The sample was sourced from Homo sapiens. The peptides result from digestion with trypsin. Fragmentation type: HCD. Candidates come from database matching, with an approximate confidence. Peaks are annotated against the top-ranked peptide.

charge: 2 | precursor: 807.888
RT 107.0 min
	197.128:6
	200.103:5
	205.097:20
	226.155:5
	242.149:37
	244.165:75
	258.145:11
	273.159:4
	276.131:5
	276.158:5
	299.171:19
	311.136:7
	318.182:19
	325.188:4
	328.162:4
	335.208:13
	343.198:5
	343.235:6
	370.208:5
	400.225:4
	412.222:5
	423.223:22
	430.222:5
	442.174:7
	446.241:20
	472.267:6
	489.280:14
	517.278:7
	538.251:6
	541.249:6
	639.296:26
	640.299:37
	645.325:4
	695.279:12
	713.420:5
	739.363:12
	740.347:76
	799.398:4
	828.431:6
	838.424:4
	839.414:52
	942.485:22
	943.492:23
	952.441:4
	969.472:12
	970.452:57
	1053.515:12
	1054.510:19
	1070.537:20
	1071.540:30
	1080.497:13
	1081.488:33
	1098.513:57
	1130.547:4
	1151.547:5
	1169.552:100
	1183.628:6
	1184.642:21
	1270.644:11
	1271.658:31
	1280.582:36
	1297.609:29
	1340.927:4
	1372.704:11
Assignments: 200.103 -> int. QA | 205.097 -> b2 | 242.149 -> int. IQ | 258.145 -> y2-H2O | 276.158 -> y2 | 299.171 -> int. GIQ | 318.182 -> b3 | 328.162 -> int. QAQ | 370.208 -> int. GIQA | 423.223 -> y3 | 446.241 -> b4 | 489.280 -> a5 | 517.278 -> b5 | 538.251 -> y4 | 541.249 -> y9-NH3^2 | 639.296 -> y5 | 640.299 -> y11-H2O^2 | 740.347 -> y6 | 839.414 -> y7 | 952.441 -> y8-H2O | 970.452 -> y8 | 1080.497 -> y9-H2O | 1081.488 -> y9-NH3 | 1098.513 -> y9 | 1151.547 -> y10-H2O | 1169.552 -> y10 | 1280.582 -> y11-NH3 | 1297.609 -> y11
Call: FGIQAQMVTTDFQ(deam)K
Confidence: 90%
Formula: C72H111N17O23S
Matched intensity: 63%
Cleavages seen: 11 of 13
Measured neutral mass: 1613.761 Da
Residues the ladder does not order: F1-G2, Q13-K14